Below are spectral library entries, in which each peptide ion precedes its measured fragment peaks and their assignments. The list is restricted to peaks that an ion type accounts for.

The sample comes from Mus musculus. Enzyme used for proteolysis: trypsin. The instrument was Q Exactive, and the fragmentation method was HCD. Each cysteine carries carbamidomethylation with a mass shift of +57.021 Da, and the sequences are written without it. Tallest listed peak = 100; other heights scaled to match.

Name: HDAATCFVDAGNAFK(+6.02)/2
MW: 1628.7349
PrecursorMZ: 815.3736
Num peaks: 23
120.081 9 imm F
153.132 10 y1
187.072 9 internal DA
244.093 8 internal DAG
253.092 100 b2
300.201 18 y2
306.119 13 b3-H2O
324.129 18 b3
343.161 9 internal VDAG
395.165 34 b4
405.214 53 y8-H2O^2+
478.204 11 b5-H2O
542.306 11 y5
613.335 30 y6
665.775 15 b13^2+
728.366 16 y7
806.379 18 p-H2O^2+
806.868 34 p-NH3^2+
974.486 11 y9
1017.393 12 b9
1235.571 14 y11
1377.644 14 y13
1492.677 13 y14
Assignment confidence: 0.99

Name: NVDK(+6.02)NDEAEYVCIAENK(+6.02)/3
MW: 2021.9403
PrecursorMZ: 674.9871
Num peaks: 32
153.133 7 y1
186.123 61 a2
201.086 18 internal EA
214.118 23 b2
232.138 7 b4^2+
246.126 25 internal CI-CO
250.148 16 y2-NH3
260.105 15 internal VC
267.174 34 y2
274.120 14 internal CI
345.157 15 internal CIA
370.687 18 y6^2+
378.206 23 y3-H2O
396.216 15 y3
411.187 6 b7^2+
423.168 5 internal YVC
467.254 59 y4
474.199 6 internal CIAE
511.231 7 b9^2+
580.340 28 y5
592.761 6 b10^2+
657.313 6 y11-H2O^2+
666.319 85 y11^2+
692.331 6 b6
740.367 100 y6
821.369 8 b7
839.438 39 y7
892.409 6 b8
1002.495 22 y8
1004.426 7 b9-NH3
1021.443 54 b9
1184.506 8 b10
Assignment confidence: 0.99